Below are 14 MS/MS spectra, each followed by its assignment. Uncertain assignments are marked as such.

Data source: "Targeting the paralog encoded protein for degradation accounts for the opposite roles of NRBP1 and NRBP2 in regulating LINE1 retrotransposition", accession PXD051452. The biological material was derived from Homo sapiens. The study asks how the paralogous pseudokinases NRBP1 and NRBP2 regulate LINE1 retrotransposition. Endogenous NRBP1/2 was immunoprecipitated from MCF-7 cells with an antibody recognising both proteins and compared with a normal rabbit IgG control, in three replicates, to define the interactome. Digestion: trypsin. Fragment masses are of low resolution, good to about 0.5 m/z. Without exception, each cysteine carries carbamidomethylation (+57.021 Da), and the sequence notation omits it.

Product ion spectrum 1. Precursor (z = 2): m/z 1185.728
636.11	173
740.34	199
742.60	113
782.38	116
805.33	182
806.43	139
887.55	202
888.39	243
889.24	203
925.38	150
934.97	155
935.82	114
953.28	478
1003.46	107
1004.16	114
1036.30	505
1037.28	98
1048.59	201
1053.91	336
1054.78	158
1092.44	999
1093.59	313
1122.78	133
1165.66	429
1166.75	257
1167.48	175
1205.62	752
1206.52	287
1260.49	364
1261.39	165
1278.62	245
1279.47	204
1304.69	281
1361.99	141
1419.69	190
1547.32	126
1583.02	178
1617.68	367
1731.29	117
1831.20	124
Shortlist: {"[Formyl]-LLGKVTIAQGGVLPNIQAVLLPK": "30%", "something else": "70%"}
Labelled peaks:
636.11	173	unknown
740.34	199	unknown
742.60	113	unknown
782.38	116	unknown
805.33	182	unknown
806.43	139	unknown
887.55	202	unknown
888.39	243	unknown
889.24	203	unknown
925.38	150	unknown
934.97	155	unknown
935.82	114	unknown
953.28	478	unknown
1003.46	107	unknown
1004.16	114	unknown
1036.30	505	unknown
1037.28	98	unknown
1048.59	201	b(11)-H2O
1053.91	336	unknown
1054.78	158	unknown
1092.44	999	y(10)
1093.59	313	y(10) iso1
1122.78	133	unknown
1165.66	429	b(12)
1166.75	257	b(12) iso1
1167.48	175	unknown
1205.62	752	y(11)
1206.52	287	y(11) iso1
1260.49	364	unknown
1261.39	165	unknown
1278.62	245	b(13)
1279.47	204	b(13) iso1
1304.69	281	y(12)
1361.99	141	unknown
1419.69	190	unknown
1547.32	126	unknown
1583.02	178	unknown
1617.68	367	y(16)
1731.29	117	unknown
1831.20	124	unknown

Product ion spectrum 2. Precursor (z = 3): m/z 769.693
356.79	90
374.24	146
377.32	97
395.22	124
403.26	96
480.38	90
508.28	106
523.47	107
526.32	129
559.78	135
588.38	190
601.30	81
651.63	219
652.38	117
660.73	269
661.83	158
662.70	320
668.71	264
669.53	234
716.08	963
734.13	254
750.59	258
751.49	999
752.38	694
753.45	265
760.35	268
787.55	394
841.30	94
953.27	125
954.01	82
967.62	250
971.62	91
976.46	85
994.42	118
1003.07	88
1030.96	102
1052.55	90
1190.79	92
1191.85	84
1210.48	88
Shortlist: {"[Delta:H(2)C(2)]-ADRDESSPYAAM[Oxidation]LAAQDVAQR": "30%", "something else": "70%"}
Labelled peaks:
356.79	90	unknown
374.24	146	y(3)
377.32	97	unknown
395.22	124	unknown
403.26	96	unknown
480.38	90	unknown
508.28	106	unknown
523.47	107	unknown
526.32	129	unknown
559.78	135	b(10)^2 or y(10)^2
588.38	190	y(5)
601.30	81	unknown
651.63	219	unknown
652.38	117	unknown
660.73	269	unknown
661.83	158	unknown
662.70	320	unknown
668.71	264	b(12)^2
669.53	234	unknown
716.08	963	unknown
734.13	254	unknown
750.59	258	unknown
751.49	999	unknown
752.38	694	unknown
753.45	265	unknown
760.35	268	unknown
787.55	394	y(7)
841.30	94	unknown
953.27	125	unknown
954.01	82	unknown
967.62	250	b(18)^2
971.62	91	y(9)
976.46	85	unknown
994.42	118	unknown
1003.07	88	b(19)^2
1030.96	102	unknown
1052.55	90	unknown
1190.79	92	unknown
1191.85	84	unknown
1210.48	88	unknown

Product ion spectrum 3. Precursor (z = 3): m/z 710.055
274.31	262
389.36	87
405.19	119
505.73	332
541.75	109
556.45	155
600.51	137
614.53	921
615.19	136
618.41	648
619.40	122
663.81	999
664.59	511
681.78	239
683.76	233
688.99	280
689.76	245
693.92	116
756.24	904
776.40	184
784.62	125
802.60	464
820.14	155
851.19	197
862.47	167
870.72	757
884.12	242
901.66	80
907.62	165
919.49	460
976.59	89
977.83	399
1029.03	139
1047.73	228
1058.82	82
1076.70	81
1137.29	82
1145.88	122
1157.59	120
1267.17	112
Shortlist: {"VAQLLERW[Dioxidation]QAVLAQTDVR": "75%", "something else": "25%"}
Labelled peaks:
274.31	262	y(2)
389.36	87	y(3)
405.19	119	unknown
505.73	332	unknown
541.75	109	unknown
556.45	155	unknown
600.51	137	y(5)-H2O
614.53	921	b(10)^2
615.19	136	unknown
618.41	648	y(5)
619.40	122	y(5) iso1
663.81	999	b(11)^2
664.59	511	unknown
681.78	239	unknown
683.76	233	unknown
688.99	280	unknown
689.76	245	unknown
693.92	116	unknown
756.24	904	b(13)^2
776.40	184	unknown
784.62	125	y(7)-H2O
802.60	464	y(7)
820.14	155	b(14)^2
851.19	197	unknown
862.47	167	unknown
870.72	757	b(15)^2
884.12	242	unknown
901.66	80	y(8)
907.62	165	unknown
919.49	460	unknown
976.59	89	unknown
977.83	399	b(17)^2
1029.03	139	unknown
1047.73	228	unknown
1058.82	82	unknown
1076.70	81	unknown
1137.29	82	unknown
1145.88	122	unknown
1157.59	120	unknown
1267.17	112	unknown

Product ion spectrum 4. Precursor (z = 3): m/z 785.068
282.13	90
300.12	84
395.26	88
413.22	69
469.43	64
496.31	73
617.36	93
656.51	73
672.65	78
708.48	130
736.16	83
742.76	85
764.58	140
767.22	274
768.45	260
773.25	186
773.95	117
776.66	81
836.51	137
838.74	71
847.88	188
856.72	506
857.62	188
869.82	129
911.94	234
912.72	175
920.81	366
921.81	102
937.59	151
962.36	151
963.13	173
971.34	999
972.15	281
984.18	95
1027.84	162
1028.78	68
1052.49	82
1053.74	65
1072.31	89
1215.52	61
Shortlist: {"[Delta:H(2)C(2)]-EGSITQGTPLKYDTGASTTGSKK": "40%", "something else": "60%"}
Labelled peaks:
282.13	90	b(3)-H2O
300.12	84	b(3)
395.26	88	b(4)-H2O
413.22	69	b(4)
469.43	64	y(10)^2
496.31	73	b(5)-H2O
617.36	93	unknown
656.51	73	unknown
672.65	78	y(13)^2
708.48	130	y(7)
736.16	83	unknown
742.76	85	unknown
764.58	140	unknown
767.22	274	unknown
768.45	260	unknown
773.25	186	unknown
773.95	117	unknown
776.66	81	unknown
836.51	137	y(9)
838.74	71	unknown
847.88	188	unknown
856.72	506	y(17)^2
857.62	188	unknown
869.82	129	unknown
911.94	234	unknown
912.72	175	unknown
920.81	366	y(18)^2
921.81	102	unknown
937.59	151	y(10)
962.36	151	unknown
963.13	173	unknown
971.34	999	y(19)^2
972.15	281	unknown
984.18	95	unknown
1027.84	162	y(20)^2
1028.78	68	unknown
1052.49	82	y(11)
1053.74	65	unknown
1072.31	89	unknown
1215.52	61	y(12)

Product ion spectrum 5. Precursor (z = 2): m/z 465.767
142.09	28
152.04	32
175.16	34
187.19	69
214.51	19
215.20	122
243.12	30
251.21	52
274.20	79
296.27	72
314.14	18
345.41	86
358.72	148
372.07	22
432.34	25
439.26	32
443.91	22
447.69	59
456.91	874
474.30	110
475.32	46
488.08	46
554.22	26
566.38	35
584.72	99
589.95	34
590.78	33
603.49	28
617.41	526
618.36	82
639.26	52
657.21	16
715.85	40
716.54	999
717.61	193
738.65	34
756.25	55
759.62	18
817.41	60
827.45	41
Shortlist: {"LTVE[Methyl]EAVR": "80%", "LTVEE[Methyl]AVR": "10%"}
The peaks do not settle the modification site.
Labelled peaks under the best match:
142.09	28	unknown
152.04	32	unknown
175.16	34	y(1)
187.19	69	a(2)
214.51	19	unknown
215.20	122	b(2)
243.12	30	unknown
251.21	52	unknown
274.20	79	y(2)
296.27	72	b(3)-H2O
314.14	18	b(3)
345.41	86	y(3)
358.72	148	y(6)^2
372.07	22	unknown
432.34	25	unknown
439.26	32	b(4)-H2O
443.91	22	unknown
447.69	59	unknown
456.91	874	precursor-H2O^2
474.30	110	y(4)
475.32	46	y(4) iso1
488.08	46	unknown
554.22	26	unknown
566.38	35	unknown
584.72	99	unknown
589.95	34	unknown
590.78	33	unknown
603.49	28	unknown
617.41	526	y(5)
618.36	82	y(5) iso1
639.26	52	b(6)-H2O
657.21	16	unknown
715.85	40	unknown
716.54	999	y(6)
717.61	193	y(6) iso1
738.65	34	unknown
756.25	55	b(7)
759.62	18	unknown
817.41	60	y(7)
827.45	41	unknown

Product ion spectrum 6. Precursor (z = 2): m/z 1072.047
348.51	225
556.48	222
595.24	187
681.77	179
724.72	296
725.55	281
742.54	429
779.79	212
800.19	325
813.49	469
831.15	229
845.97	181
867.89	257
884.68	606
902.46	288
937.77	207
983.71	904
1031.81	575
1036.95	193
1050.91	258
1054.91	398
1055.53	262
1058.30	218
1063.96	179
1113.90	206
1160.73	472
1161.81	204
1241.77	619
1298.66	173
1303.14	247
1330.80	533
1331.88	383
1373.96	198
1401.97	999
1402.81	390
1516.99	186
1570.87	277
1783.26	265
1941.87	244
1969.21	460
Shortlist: {"AVVSQAW[Trp->Kynurenin]REEVAAPGAVGGER": "85%", "something else": "15%"}
Mods: oxidation to kynurenine on W7 | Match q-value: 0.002 | Taxon: Homo sapiens
Labelled peaks:
348.51	225	unknown
556.48	222	b(6)
595.24	187	unknown
681.77	179	unknown
724.72	296	unknown
725.55	281	unknown
742.54	429	y(8)
779.79	212	unknown
800.19	325	unknown
813.49	469	y(9)
831.15	229	unknown
845.97	181	unknown
867.89	257	unknown
884.68	606	y(10)
902.46	288	b(8)
937.77	207	y(18)^2
983.71	904	y(11)
1031.81	575	b(9)
1036.95	193	y(20)^2
1050.91	258	unknown
1054.91	398	unknown
1055.53	262	unknown
1058.30	218	unknown
1063.96	179	unknown
1113.90	206	unknown
1160.73	472	b(10)
1161.81	204	b(10) iso1
1241.77	619	y(13)
1298.66	173	unknown
1303.14	247	unknown
1330.80	533	b(12)
1331.88	383	b(12) iso1
1373.96	198	a(13)
1401.97	999	b(13)
1402.81	390	b(13) iso1
1516.99	186	unknown
1570.87	277	y(15)-NH3
1783.26	265	b(18)
1941.87	244	unknown
1969.21	460	b(20)

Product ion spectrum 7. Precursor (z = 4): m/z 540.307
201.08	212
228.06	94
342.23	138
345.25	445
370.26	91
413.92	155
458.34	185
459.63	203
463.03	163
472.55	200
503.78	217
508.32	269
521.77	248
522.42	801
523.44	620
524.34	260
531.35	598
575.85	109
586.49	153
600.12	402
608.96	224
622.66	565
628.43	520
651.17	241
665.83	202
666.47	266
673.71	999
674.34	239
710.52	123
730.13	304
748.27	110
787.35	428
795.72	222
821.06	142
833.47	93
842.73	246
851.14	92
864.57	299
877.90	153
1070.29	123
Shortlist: {"[Delta:H(2)C(2)]-HLQLAIRNDEELNKLLGR": "70%", "something else": "30%"}
Labelled peaks:
201.08	212	unknown
228.06	94	unknown
342.23	138	unknown
345.25	445	y(3)
370.26	91	unknown
413.92	155	unknown
458.34	185	y(4)
459.63	203	unknown
463.03	163	unknown
472.55	200	unknown
503.78	217	unknown
508.32	269	unknown
521.77	248	unknown
522.42	801	unknown
523.44	620	unknown
524.34	260	unknown
531.35	598	unknown
575.85	109	unknown
586.49	153	y(5)
600.12	402	unknown
608.96	224	b(10)^2
622.66	565	unknown
628.43	520	y(16)^3
651.17	241	y(11)^2
665.83	202	y(17)^3
666.47	266	unknown
673.71	999	b(11)^2
674.34	239	a(6)
710.52	123	unknown
730.13	304	b(12)^2
748.27	110	unknown
787.35	428	b(13)^2
795.72	222	unknown
821.06	142	y(14)^2
833.47	93	unknown
842.73	246	unknown
851.14	92	b(14)^2
864.57	299	unknown
877.90	153	y(15)^2
1070.29	123	unknown

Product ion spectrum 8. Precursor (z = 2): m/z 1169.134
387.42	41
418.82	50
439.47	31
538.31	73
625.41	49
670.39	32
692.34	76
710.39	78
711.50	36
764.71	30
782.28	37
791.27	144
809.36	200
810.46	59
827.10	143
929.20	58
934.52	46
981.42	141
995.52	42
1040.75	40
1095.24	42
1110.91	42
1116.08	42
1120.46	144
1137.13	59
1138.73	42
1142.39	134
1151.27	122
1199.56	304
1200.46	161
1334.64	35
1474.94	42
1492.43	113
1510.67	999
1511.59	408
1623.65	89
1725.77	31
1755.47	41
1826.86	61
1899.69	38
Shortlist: {"LGEIVTTIPTIGFNVE[Methyl]TVEYK": "35%", "something else": "65%"}
Labelled peaks:
387.42	41	unknown
418.82	50	unknown
439.47	31	unknown
538.31	73	y(4)
625.41	49	unknown
670.39	32	unknown
692.34	76	unknown
710.39	78	unknown
711.50	36	unknown
764.71	30	unknown
782.28	37	y(6)
791.27	144	unknown
809.36	200	b(8)-H2O
810.46	59	b(8)-H2O iso1
827.10	143	b(8)
929.20	58	unknown
934.52	46	unknown
981.42	141	unknown
995.52	42	y(8)
1040.75	40	unknown
1095.24	42	unknown
1110.91	42	unknown
1116.08	42	unknown
1120.46	144	b(11)-H2O
1137.13	59	unknown
1138.73	42	b(11)
1142.39	134	y(9)
1151.27	122	unknown
1199.56	304	y(10)
1200.46	161	y(10) iso1
1334.64	35	unknown
1474.94	42	unknown
1492.43	113	unknown
1510.67	999	y(13)
1511.59	408	y(13) iso1
1623.65	89	y(14)
1725.77	31	unknown
1755.47	41	unknown
1826.86	61	unknown
1899.69	38	unknown

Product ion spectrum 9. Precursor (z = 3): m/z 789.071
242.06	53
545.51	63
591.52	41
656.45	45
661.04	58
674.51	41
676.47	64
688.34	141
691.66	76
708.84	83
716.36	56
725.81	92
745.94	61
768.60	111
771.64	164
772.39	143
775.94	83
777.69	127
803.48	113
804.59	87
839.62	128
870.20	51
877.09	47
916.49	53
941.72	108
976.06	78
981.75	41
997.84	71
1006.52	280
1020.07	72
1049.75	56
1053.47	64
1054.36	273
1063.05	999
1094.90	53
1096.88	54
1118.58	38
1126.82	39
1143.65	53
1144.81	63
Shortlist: {"LQLEETDHQKNLLDE[Methyl]ELQR": "60%", "LQLEETDHQKNLLDEE[Methyl]LQR": "25%", "something else": "15%"}
The peaks do not settle the modification site.
Taxon: Homo sapiens
Labelled peaks under the best match:
242.06	53	b(2)
545.51	63	y(4)
591.52	41	unknown
656.45	45	unknown
661.04	58	unknown
674.51	41	unknown
676.47	64	unknown
688.34	141	y(5)
691.66	76	unknown
708.84	83	y(17)^3
716.36	56	unknown
725.81	92	b(12)^2
745.94	61	unknown
768.60	111	unknown
771.64	164	unknown
772.39	143	unknown
775.94	83	unknown
777.69	127	unknown
803.48	113	y(6)
804.59	87	unknown
839.62	128	b(14)^2
870.20	51	unknown
877.09	47	y(14)^2
916.49	53	y(7)
941.72	108	y(15)^2
976.06	78	unknown
981.75	41	unknown
997.84	71	unknown
1006.52	280	unknown
1020.07	72	unknown
1049.75	56	unknown
1053.47	64	unknown
1054.36	273	unknown
1063.05	999	unknown
1094.90	53	unknown
1096.88	54	unknown
1118.58	38	unknown
1126.82	39	y(18)^2
1143.65	53	y(9)
1144.81	63	unknown

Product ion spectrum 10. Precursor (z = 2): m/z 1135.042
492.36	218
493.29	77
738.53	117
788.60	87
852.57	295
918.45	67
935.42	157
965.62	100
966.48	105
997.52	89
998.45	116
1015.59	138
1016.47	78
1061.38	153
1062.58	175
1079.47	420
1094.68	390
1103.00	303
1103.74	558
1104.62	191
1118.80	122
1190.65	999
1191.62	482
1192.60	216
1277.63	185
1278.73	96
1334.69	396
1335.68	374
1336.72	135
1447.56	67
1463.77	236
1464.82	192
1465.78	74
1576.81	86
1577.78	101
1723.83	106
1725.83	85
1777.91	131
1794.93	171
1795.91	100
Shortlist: {"MQAQAM[Dioxidation]LEGSPQLNM[Oxidation]VGLFR": "25%", "M[Dioxidation]QAQAMLEGSPQLNM[Oxidation]VGLFR": "15%", "something else": "60%"}
The peaks do not settle the modification site.
Labelled peaks under the best match:
492.36	218	y(4)
493.29	77	y(4) iso1
738.53	117	y(6)
788.60	87	unknown
852.57	295	y(7)
918.45	67	b(8)-NH3
935.42	157	b(8)
965.62	100	y(8)
966.48	105	unknown
997.52	89	unknown
998.45	116	unknown
1015.59	138	unknown
1016.47	78	unknown
1061.38	153	b(10)-H2O
1062.58	175	unknown
1079.47	420	b(10)
1094.68	390	unknown
1103.00	303	unknown
1103.74	558	unknown
1104.62	191	unknown
1118.80	122	unknown
1190.65	999	y(10)
1191.62	482	y(10) iso1
1192.60	216	unknown
1277.63	185	y(11)
1278.73	96	y(11) iso1
1334.69	396	y(12)
1335.68	374	y(12) iso1
1336.72	135	unknown
1447.56	67	unknown
1463.77	236	y(13)
1464.82	192	y(13) iso1
1465.78	74	unknown
1576.81	86	y(14)
1577.78	101	y(14) iso1
1723.83	106	unknown
1725.83	85	unknown
1777.91	131	b(16)
1794.93	171	unknown
1795.91	100	unknown

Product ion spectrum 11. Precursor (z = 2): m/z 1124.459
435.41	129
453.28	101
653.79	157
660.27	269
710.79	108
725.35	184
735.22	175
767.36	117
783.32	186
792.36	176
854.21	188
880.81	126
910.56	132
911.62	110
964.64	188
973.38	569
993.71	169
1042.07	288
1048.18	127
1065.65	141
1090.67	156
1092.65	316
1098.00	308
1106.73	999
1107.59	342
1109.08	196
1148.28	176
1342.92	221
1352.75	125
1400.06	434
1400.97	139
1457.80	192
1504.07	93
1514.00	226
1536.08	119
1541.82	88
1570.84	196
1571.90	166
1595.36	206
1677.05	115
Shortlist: {"[Acetyl]-NM[Oxidation]GGPYGGGNYGPGGSGGSGGYGGR": "35%", "something else": "65%"}
Labelled peaks:
435.41	129	y(4)-NH3
453.28	101	unknown
653.79	157	unknown
660.27	269	b(6)-H2O
710.79	108	unknown
725.35	184	unknown
735.22	175	b(7)
767.36	117	y(9)
783.32	186	unknown
792.36	176	b(8)
854.21	188	unknown
880.81	126	unknown
910.56	132	unknown
911.62	110	unknown
964.64	188	unknown
973.38	569	y(23)^2
993.71	169	unknown
1042.07	288	unknown
1048.18	127	unknown
1065.65	141	y(13)
1090.67	156	unknown
1092.65	316	unknown
1098.00	308	unknown
1106.73	999	unknown
1107.59	342	unknown
1109.08	196	unknown
1148.28	176	unknown
1342.92	221	unknown
1352.75	125	unknown
1400.06	434	y(16)
1400.97	139	y(16) iso1
1457.80	192	unknown
1504.07	93	unknown
1514.00	226	unknown
1536.08	119	unknown
1541.82	88	unknown
1570.84	196	y(19)
1571.90	166	y(19) iso1
1595.36	206	unknown
1677.05	115	unknown

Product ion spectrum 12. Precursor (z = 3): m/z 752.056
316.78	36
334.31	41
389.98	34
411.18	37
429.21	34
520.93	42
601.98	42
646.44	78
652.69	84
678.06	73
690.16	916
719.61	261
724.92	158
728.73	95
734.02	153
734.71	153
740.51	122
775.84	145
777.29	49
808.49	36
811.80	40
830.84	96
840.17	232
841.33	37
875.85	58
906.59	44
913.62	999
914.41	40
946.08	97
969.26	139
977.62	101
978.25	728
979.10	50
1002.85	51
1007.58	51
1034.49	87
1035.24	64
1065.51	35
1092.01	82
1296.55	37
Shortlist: {"ADLEM[Oxidation]QIESLTE[Methyl]ELAYLKK": "40%", "ADLEM[Oxidation]QIESLTEE[Methyl]LAYLKK": "40%", "ADLEM[Oxidation]QIESLTEELAYLK[Methyl]K": "5%", "something else": "15%"}
The peaks do not settle the modification site.
Labelled peaks under the best match:
316.78	36	unknown
334.31	41	unknown
389.98	34	unknown
411.18	37	b(4)-H2O
429.21	34	b(4)
520.93	42	unknown
601.98	42	unknown
646.44	78	unknown
652.69	84	y(16)^3
678.06	73	unknown
690.16	916	y(17)^3
719.61	261	y(12)^2
724.92	158	unknown
728.73	95	y(18)^3
734.02	153	unknown
734.71	153	unknown
740.51	122	unknown
775.84	145	y(13)^2
777.29	49	unknown
808.49	36	unknown
811.80	40	unknown
830.84	96	unknown
840.17	232	y(14)^2
841.33	37	unknown
875.85	58	unknown
906.59	44	unknown
913.62	999	y(15)^2
914.41	40	unknown
946.08	97	unknown
969.26	139	y(16)-H2O^2
977.62	101	unknown
978.25	728	y(16)^2
979.10	50	unknown
1002.85	51	unknown
1007.58	51	y(8)
1034.49	87	y(17)^2
1035.24	64	unknown
1065.51	35	unknown
1092.01	82	y(18)^2
1296.55	37	unknown

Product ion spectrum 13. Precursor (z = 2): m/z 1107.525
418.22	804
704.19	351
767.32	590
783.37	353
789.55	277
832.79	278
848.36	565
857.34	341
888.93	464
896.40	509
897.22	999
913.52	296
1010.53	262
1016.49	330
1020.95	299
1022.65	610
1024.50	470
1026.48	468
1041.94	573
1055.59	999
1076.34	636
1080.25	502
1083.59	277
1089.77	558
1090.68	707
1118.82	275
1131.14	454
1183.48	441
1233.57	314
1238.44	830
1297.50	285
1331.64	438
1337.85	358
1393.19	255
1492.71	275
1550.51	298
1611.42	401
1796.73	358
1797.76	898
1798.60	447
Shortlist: {"GLSEDTTEE[Methyl]TLKESFDGSVR": "45%", "GLSEDTTE[Methyl]ETLKESFDGSVR": "40%", "something else": "15%"}
The peaks do not settle the modification site.
Taxon: Homo sapiens
Labelled peaks under the best match:
418.22	804	y(4)
704.19	351	b(7)
767.32	590	y(7)
783.37	353	unknown
789.55	277	unknown
832.79	278	unknown
848.36	565	unknown
857.34	341	y(15)^2
888.93	464	unknown
896.40	509	y(8)
897.22	999	unknown
913.52	296	unknown
1010.53	262	unknown
1016.49	330	unknown
1020.95	299	b(19)^2
1022.65	610	y(18)^2
1024.50	470	y(9)
1026.48	468	unknown
1041.94	573	unknown
1055.59	999	unknown
1076.34	636	unknown
1080.25	502	unknown
1083.59	277	unknown
1089.77	558	unknown
1090.68	707	unknown
1118.82	275	unknown
1131.14	454	unknown
1183.48	441	unknown
1233.57	314	unknown
1238.44	830	y(11)
1297.50	285	unknown
1331.64	438	unknown
1337.85	358	unknown
1393.19	255	unknown
1492.71	275	y(13)-H2O
1550.51	298	unknown
1611.42	401	unknown
1796.73	358	b(16)
1797.76	898	unknown
1798.60	447	unknown

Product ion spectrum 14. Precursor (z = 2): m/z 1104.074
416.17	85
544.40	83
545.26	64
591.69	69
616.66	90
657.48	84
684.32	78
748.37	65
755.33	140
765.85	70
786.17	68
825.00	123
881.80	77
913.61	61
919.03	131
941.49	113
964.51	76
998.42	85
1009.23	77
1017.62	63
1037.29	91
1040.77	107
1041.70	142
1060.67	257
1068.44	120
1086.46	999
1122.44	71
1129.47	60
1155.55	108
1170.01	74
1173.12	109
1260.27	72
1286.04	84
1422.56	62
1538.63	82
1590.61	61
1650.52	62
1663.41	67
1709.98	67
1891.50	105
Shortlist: {"FQLSSAFQQQQQQIQQLR isolated at M+1": "90%"}
Mods: none | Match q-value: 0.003 | Taxon: Homo sapiens
Labelled peaks:
416.17	85	y(3)
544.40	83	y(4)
545.26	64	unknown
591.69	69	unknown
616.66	90	unknown
657.48	84	y(5)
684.32	78	unknown
748.37	65	unknown
755.33	140	unknown
765.85	70	unknown
786.17	68	unknown
825.00	123	unknown
881.80	77	unknown
913.61	61	y(7)
919.03	131	unknown
941.49	113	unknown
964.51	76	unknown
998.42	85	unknown
1009.23	77	unknown
1017.62	63	unknown
1037.29	91	b(9)
1040.77	107	unknown
1041.70	142	y(8)
1060.67	257	unknown
1068.44	120	unknown
1086.46	999	unknown
1122.44	71	unknown
1129.47	60	unknown
1155.55	108	unknown
1170.01	74	unknown
1173.12	109	unknown
1260.27	72	unknown
1286.04	84	unknown
1422.56	62	unknown
1538.63	82	unknown
1590.61	61	unknown
1650.52	62	unknown
1663.41	67	unknown
1709.98	67	unknown
1891.50	105	unknown